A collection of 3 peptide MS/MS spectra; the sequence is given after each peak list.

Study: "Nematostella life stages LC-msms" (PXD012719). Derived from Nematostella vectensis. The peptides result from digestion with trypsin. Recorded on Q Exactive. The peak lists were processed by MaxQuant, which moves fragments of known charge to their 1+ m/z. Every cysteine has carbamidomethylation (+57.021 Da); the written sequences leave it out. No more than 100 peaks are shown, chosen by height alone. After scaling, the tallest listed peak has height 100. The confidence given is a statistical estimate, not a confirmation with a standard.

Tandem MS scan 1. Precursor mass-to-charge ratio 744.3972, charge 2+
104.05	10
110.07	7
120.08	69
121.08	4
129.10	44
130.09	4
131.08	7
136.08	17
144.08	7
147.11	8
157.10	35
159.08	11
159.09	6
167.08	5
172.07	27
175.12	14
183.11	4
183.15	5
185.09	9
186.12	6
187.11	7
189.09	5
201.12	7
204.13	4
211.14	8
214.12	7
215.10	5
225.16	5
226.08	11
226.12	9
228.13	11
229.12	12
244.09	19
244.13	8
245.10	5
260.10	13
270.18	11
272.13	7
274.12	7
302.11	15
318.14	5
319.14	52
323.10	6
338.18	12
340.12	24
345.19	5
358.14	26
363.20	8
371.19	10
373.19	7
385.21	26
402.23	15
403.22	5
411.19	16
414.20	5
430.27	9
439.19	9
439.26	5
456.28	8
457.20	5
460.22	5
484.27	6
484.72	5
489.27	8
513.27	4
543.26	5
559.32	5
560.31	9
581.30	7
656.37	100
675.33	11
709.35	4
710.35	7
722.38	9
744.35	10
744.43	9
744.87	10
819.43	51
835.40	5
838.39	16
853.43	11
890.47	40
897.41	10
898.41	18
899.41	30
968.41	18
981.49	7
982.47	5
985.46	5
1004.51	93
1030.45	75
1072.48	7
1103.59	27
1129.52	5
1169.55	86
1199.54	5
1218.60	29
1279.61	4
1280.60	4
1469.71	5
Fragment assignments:
y4	403.22
y5	559.32
y6	656.37
y7	819.43
y8	890.47
y9	1004.51
y10	1103.59
y11	1218.60
b2	157.10
b3	270.18
b4	385.21
b5	484.27
y2-H2O	201.12
a2	129.10
imm Y	136.08
Interpretation: GVLDVNAYPRPSVT (very high, 99%)

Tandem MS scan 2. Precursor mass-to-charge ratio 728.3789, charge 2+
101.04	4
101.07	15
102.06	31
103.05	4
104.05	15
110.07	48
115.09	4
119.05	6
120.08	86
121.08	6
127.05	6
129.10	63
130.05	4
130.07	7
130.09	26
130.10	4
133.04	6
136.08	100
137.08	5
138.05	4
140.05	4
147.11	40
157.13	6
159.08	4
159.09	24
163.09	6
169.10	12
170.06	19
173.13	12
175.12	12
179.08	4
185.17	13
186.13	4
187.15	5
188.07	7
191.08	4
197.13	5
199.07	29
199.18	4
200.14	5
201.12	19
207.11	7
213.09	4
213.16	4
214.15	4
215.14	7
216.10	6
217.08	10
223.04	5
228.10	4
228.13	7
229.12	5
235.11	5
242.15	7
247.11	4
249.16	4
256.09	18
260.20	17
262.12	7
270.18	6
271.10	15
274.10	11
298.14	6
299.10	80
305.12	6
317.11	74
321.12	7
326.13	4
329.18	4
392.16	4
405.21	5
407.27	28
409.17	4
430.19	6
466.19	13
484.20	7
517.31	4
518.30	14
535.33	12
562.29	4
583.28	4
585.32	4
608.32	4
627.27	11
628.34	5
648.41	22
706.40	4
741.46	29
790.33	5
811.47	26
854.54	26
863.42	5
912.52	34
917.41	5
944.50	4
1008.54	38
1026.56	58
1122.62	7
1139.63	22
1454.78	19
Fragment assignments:
y1	147.11
y2	260.20
y3	407.27
y4	535.33
y5	648.41
y6	811.47
y7	912.52
y8	1026.56
y9	1139.63
b1	101.04
b2	188.07
b3	317.11
b4	430.19
y1-H2O	129.10
y1-NH3	130.09
y4-NH3	518.30
y8-H2O	1008.54
y9-NH3	1122.62
b2-H2O	170.06
b3-H2O	299.10
b6-H2O	627.27
b7-H2O	790.33
internal SE-H2O	199.07
internal LN-CO	200.14
internal LQ-CO	214.15
internal NT	216.10
internal SE	217.08
internal LN	228.13
internal LQ	242.15
internal LNT	329.18
internal YLQ	405.21
imm Q	101.07
imm E	102.06
imm F	120.08
imm Y	136.08
imm F iso1	121.08
imm Y iso1	137.08
Interpretation: [Carbamyl]-GSELNTYLQFLK (high, 85%)

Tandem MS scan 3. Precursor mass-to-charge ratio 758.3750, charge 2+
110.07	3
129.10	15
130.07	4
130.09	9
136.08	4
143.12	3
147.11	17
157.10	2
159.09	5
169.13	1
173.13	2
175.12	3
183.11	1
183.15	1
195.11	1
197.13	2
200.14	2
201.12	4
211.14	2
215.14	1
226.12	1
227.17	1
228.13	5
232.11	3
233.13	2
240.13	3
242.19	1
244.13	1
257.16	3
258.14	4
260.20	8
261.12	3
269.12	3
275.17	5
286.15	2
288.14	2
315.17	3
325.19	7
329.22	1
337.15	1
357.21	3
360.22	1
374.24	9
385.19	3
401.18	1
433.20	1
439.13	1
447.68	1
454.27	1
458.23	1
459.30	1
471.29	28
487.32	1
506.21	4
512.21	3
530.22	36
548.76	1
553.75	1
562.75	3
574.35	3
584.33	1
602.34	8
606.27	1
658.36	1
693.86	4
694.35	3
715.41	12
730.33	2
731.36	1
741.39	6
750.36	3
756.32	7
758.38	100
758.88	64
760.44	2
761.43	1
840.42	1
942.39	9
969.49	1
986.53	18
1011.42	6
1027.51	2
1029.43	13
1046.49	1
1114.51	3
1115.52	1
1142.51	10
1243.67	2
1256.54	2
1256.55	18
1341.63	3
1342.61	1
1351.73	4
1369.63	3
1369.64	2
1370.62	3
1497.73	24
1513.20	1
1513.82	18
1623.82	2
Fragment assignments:
y1	147.11
y2	260.20
y3	374.24
y4	487.32
y5	574.35
y6	760.44
y8	986.53
y11^2+	693.86
b2	286.15
b4	530.22
b6	756.32
b7	942.39
b8	1029.43
b9	1142.51
b10	1256.55
b11	1369.64
y1-H2O	129.10
y1-NH3	130.09
y2-H2O	242.19
y3-NH3	357.21
b2-NH3	269.12
b4-H2O	512.21
b8-H2O	1011.42
b8-H2O^2+	506.21
b9-H2O^2+	562.75
internal SL-CO	173.13
internal SL-H2O	183.11
internal LN-CO	200.14
internal SL	201.12
internal LN	228.13
internal SLN	315.17
internal RED	401.18
imm W	159.09
Interpretation: EREDPEWSLNIK (very high, 99%)